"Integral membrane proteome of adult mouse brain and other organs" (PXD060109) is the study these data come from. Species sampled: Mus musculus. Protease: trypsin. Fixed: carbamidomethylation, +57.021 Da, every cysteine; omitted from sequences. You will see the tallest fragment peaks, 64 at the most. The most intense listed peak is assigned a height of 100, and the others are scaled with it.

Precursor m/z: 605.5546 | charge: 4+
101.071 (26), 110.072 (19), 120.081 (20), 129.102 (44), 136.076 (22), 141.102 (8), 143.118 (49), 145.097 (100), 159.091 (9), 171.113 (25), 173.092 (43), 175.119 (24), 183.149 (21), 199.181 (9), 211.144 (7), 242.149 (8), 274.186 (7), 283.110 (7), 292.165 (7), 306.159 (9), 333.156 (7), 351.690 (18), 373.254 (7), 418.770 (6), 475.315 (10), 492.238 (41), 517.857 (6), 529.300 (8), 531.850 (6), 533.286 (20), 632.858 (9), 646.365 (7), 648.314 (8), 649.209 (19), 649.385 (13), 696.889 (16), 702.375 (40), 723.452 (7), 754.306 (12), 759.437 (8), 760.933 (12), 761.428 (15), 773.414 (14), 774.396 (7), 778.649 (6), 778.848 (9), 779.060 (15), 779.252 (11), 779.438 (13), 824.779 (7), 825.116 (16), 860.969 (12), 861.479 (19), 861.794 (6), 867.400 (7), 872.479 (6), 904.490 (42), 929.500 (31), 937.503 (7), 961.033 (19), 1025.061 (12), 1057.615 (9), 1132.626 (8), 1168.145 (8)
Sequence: M(ox)YKEEGLNAFYKGVAPLWMR, 0.99
Modified residues: oxidation on M1
Molecular formula: C112H167N27O29S2
Bonds covered: 10 of 19
Stretches of unproven order: M1-G6, N8-Y11, P16-L17
Annotated peaks:
101.071 26 unknown
110.072 19 unknown
120.081 20 imm(F)
129.102 44 unknown
136.076 22 imm(Y)
141.102 8 unknown
143.118 49 unknown
145.097 100 unknown
159.091 9 imm(W)
171.113 25 unknown
173.092 43 unknown
175.119 24 y(1)
183.149 21 unknown
199.181 9 unknown
211.144 7 unknown
242.149 8 unknown
274.186 7 unknown
283.110 7 a(2)
292.165 7 unknown
306.159 9 y(2)
333.156 7 int. NAF
351.690 18 y(5)^2+
373.254 7 unknown
418.770 6 unknown
475.315 10 unknown
492.238 41 y(3)
517.857 6 unknown
529.300 8 y(9)^2+
531.850 6 unknown
533.286 20 unknown
632.858 9 unknown
646.365 7 unknown
648.314 8 unknown
649.209 19 unknown
649.385 13 unknown
696.889 16 unknown
702.375 40 y(5)
723.452 7 unknown
754.306 12 b(6)
759.437 8 unknown
760.933 12 unknown
761.428 15 unknown
773.414 14 y(6)
774.396 7 unknown
778.649 6 unknown
778.848 9 unknown
779.060 15 unknown
779.252 11 unknown
779.438 13 unknown
824.779 7 unknown
825.116 16 unknown
860.969 12 unknown
861.479 19 unknown
861.794 6 unknown
867.400 7 b(7)
872.479 6 y(7)
904.490 42 unknown
929.500 31 y(8)
937.503 7 unknown
961.033 19 unknown
1025.061 12 unknown
1057.615 9 unknown
1132.626 8 unknown
1168.145 8 unknown